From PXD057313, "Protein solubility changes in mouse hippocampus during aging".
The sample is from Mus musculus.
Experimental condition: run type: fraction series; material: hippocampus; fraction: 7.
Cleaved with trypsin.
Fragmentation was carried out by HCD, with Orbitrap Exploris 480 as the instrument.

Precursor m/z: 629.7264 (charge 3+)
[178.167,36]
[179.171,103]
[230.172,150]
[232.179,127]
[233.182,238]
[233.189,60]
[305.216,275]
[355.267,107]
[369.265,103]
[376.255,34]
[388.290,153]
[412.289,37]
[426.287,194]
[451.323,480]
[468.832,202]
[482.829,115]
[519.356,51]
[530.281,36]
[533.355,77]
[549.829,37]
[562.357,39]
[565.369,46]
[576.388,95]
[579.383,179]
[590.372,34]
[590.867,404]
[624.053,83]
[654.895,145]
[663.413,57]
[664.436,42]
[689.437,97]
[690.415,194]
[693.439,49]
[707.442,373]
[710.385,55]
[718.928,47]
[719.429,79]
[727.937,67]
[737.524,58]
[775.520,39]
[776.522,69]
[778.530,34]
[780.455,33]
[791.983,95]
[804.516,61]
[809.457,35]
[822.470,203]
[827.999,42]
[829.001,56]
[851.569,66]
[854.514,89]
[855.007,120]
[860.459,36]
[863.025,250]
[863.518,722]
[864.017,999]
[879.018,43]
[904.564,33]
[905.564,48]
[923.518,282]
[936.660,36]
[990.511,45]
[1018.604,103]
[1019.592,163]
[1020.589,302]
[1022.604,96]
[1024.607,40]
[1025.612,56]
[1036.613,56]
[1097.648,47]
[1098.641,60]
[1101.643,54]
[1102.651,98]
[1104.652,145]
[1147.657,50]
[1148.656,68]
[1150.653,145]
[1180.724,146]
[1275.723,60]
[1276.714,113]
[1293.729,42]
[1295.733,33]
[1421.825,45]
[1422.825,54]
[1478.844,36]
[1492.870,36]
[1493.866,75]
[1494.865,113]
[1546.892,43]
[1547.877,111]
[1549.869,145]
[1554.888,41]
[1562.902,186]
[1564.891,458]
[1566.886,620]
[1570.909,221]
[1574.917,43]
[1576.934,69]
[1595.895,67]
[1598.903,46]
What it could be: {"(+304.21)-K(+304.21)NITDQQK(+304.21)": "99%"}
Elemental formula: C64[13C]21H146N16[15N]6O24
Precursor mass error: +8.8 ppm
Backbone bonds with an ion: 7 of 7
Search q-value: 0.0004
Species: Mus musculus
Neutral mass: 1886.157 Da
Order taken from the database: none
Fragment annotation: 451.323 y1, 590.867 b5(2+), 707.442 y3, 923.518 y5, 305.216 intact tag, 822.470 y4, 426.287 b2(2+), 690.415 y3-NH3, 579.383 y2, 1180.724 b5, 1150.653 y7, 654.895 b6(2+), 482.829 b3(2+), 369.265 b1(2+), 624.053 precursor-NH3(3+), 719.429 b7(2+) isotope, 533.355 b4(2+), 851.569 b2, 737.524 b1, 1036.613 y6, 718.928 b7(2+), 562.357 y2-NH3, 936.660 a3